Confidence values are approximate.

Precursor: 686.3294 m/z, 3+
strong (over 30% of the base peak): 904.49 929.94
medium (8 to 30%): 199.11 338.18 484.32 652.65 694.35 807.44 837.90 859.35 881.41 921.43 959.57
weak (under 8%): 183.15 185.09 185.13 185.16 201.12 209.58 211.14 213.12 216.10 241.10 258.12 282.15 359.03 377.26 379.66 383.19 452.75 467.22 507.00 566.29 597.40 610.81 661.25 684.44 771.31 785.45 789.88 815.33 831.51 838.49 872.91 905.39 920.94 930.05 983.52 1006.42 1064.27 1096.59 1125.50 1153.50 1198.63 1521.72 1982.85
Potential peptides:
1. TPPSPNQDFFPLQVEYR with a sodium ion in place of a proton (+21.982 Da) (unlocalised) - probable
Protein's organism: Chlorobaculum tepidum; Neutral mass: 2055.966 Da
Peak annotations:
- 183.15: internal PL-CO
- 185.09: internal PS
- 199.11: b2
- 211.14: internal PL
- 282.15: internal PPS
- 338.18: y2
- 383.19: b4
- 452.75: y7(2+)
- 467.22: y3
- 566.29: y4
- 652.65: y16(3+)
- 661.25: internal PSPNQD[Cation:Na]
- 694.35: y5
- 771.31: internal PNQD[Cation:Na]FF
- 807.44: y6
- 837.90: y13(2+)
- 859.35: b8
- 872.91: y14-NH3(2+)
- 881.41: y14(2+)
- 904.49: y7
- 920.94: y15-H2O(2+)
- 921.43: y15-NH3(2+)
- 929.94: y15(2+)
- 1006.42: b9
- 1125.50: a10
- 1153.50: b10
- 1198.63: y9

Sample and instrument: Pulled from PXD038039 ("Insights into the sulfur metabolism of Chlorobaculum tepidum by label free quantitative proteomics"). The sample originates from Chlorobaculum tepidum TLS. Sample conditions: material: extracellular sulfur globules; time: 40 hours post incubation. Enzyme: trypsin. Dissociation method: HCD.